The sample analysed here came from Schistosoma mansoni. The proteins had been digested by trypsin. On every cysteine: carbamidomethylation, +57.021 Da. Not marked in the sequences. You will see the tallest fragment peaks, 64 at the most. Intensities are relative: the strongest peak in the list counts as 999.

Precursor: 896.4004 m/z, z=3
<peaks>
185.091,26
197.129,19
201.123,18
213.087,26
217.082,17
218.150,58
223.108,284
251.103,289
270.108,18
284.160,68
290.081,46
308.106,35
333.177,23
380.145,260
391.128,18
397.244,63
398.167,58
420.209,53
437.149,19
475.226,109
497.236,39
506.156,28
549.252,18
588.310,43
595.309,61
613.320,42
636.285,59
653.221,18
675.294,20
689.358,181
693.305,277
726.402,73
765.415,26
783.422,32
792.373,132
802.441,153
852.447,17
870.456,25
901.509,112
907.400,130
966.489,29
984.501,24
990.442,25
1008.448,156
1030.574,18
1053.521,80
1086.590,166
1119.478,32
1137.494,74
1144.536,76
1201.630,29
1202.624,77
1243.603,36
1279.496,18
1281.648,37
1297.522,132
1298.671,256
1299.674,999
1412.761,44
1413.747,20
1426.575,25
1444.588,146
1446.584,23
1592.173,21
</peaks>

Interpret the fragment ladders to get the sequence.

The precursor m/z of 896.4004 at charge 3+ translates to a neutral mass of 2686.179 Da.

We read the y series from the C-terminus, starting from water plus a proton (19.018):
y2 218.150: +199.132 = perhaps A + K (order unknown)
y3 333.177: +115.027 = D
y4 420.209: +87.032 = S
y5 549.252: +129.043 = E
y6 636.285: +87.033 = S
y7 693.305: +57.020 = G
y8 792.373: +99.068 = V
y9 907.400: +115.027 = D
y10 1008.448: +101.048 = T
y11 1137.494: +129.046 = E
y12 1297.522: +160.028 = C(+57.02)
y13 1444.588: +147.066 = F
Gap between the last y ion and the whole peptide (MH+): 1242.60 = residues left unassigned

b series, read from the N-terminus, beginning at a proton (1.007):
b2 185.091: +184.084 = perhaps P + S (order unknown)
b3 284.160: +99.069 = V
b4 397.244: +113.084 = L/I
b6 613.320: +216.076 = perhaps D + T, or E + S (order unknown)
b7 726.402: +113.082 = L/I
b8 783.422: +57.020 = G
b9 870.456: +87.034 = S
b10 984.501: +114.045 = N
b11 1144.536: +160.035 = C(+57.02)
b12 1243.603: +99.067 = V

Partial sequence: <184.084>VL<216.076>LGSNCVFCETDVGSESD<199.132>. L = Leu or Ile.

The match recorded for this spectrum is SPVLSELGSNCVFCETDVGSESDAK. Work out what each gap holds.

SP accounts for the 184.084 gap (calc. 184.085).
SE accounts for the 216.076 gap (calc. 216.075).
AK accounts for the 199.132 gap (calc. 199.132).
Peptide mass: 2686.174 Da (calculated).

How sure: almost certain
Explained peaks:
218.15 → y2 +AK
333.18 → y3 +D
420.21 → y4 +S
549.25 → y5 +E
636.29 → y6 +S
693.31 → y7 +G
792.37 → y8 +V
907.40 → y9 +D
1008.45 → y10 +T
1137.49 → y11 +E
1297.52 → y12 +C
1444.59 → y13 +F
185.09 → b2 +SP
284.16 → b3 +V
397.24 → b4 +L
613.32 → b6 +SE
726.40 → b7 +L
783.42 → b8 +G
870.46 → b9 +S
984.50 → b10 +N
1144.54 → b11 +C
1243.60 → b12 +V
201.12 → y2-NH3
675.29 → y7-H2O
990.44 → y10-H2O
1119.48 → y11-H2O
1426.58 → y13-H2O
595.31 → b6-H2O
765.42 → b8-H2O
852.45 → b9-H2O
966.49 → b10-H2O
391.13 → internal CET
437.15 → internal FCE
506.16 → internal CETD